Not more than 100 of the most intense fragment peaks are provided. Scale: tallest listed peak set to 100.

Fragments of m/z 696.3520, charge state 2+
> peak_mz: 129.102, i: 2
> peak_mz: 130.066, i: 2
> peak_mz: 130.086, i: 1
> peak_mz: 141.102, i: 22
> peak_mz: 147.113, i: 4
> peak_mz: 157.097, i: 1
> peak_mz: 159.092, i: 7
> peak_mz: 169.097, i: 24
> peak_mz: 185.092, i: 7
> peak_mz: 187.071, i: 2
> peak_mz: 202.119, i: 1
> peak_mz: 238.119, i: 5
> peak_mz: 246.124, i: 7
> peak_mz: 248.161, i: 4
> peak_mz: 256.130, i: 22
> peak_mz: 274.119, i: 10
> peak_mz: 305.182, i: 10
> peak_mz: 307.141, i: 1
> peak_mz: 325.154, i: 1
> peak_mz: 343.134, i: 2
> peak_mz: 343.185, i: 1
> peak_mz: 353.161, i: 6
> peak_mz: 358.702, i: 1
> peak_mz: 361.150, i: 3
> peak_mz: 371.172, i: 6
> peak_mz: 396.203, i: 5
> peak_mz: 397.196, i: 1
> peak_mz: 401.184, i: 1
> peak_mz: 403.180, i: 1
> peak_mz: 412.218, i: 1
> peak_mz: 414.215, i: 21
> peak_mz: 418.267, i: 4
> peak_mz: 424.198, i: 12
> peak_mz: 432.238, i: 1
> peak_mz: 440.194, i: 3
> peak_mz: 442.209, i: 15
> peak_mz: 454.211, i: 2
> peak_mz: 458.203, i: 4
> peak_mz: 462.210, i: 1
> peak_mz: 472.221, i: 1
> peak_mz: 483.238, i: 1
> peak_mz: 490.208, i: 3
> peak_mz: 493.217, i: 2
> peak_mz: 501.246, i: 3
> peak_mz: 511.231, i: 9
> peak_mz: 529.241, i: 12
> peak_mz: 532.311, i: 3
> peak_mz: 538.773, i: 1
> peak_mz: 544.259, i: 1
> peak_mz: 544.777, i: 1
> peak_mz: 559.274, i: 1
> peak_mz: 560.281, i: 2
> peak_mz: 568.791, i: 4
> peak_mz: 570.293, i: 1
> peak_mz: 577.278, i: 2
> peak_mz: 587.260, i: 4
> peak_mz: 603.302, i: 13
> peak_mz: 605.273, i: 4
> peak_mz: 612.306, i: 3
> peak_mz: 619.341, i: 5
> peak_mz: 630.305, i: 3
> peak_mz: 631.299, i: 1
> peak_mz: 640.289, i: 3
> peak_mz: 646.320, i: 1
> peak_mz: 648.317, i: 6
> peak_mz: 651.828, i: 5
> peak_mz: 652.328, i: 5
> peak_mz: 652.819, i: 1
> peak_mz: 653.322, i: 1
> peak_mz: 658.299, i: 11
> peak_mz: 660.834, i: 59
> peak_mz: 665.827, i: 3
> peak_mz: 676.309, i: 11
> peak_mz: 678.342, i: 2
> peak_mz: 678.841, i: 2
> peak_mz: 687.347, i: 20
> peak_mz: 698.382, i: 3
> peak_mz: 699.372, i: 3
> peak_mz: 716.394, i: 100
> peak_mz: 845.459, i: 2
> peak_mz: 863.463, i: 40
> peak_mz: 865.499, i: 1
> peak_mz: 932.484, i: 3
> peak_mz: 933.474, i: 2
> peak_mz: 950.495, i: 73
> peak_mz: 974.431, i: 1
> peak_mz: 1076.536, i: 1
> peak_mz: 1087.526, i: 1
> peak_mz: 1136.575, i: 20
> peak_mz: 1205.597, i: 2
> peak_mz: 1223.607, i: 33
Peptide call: APSWSFPSNLGTK (99%)
Elemental formula: C64H94N16O19 | Bond coverage: 12 of 12 | Observed mass: 1390.689 Da | Order not shown by the fragments: none
Explained peaks: y1-H2O at 129.10, y1-NH3 at 130.09, a2 at 141.10, y1 at 147.11, int(PS-CO) at 157.10, imm W at 159.09, b2 at 169.10, int(PS) at 185.09, b3-H2O at 238.12, int(SW-CO) at 246.12, y2 at 248.16, b3 at 256.13, int(SW) at 274.12, y3 at 305.18, int(PSW-H2O) at 353.16, y7++ at 358.70, int(SWS) at 361.15, int(PSW) at 371.17, int(PSNL) at 412.22, a4 at 414.22, y4 at 418.27, b4-H2O at 424.20, y8++ at 432.24, b4 at 442.21, int(PSWS) at 458.20, a5 at 501.25, b5-H2O at 511.23, b5 at 529.24, y5 at 532.31, y10-NH3++ at 560.28, y10++ at 568.79, int(PSNLGT) at 570.29, y11-H2O++ at 603.30, int(PSWSF) at 605.27, y11++ at 612.31, y6 at 619.34, a6 at 648.32, y12-H2O++ at 651.83, y12-H2O++ isotope at 652.33, b6-H2O at 658.30, y12++ at 660.83, b6 at 676.31, parent-H2O++ at 687.35, y7-H2O at 698.38, y7-NH3 at 699.37, y7 at 716.39, y8-H2O at 845.46, y8 at 863.46, y9-H2O at 932.48, y9-NH3 at 933.47, y9 at 950.50, b9 at 974.43, b10 at 1087.53, y10 at 1136.58, y11-H2O at 1205.60, y11 at 1223.61

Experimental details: Sample details: run type: standard. Precursors were fragmented using HCD. Material: synthetic peptides.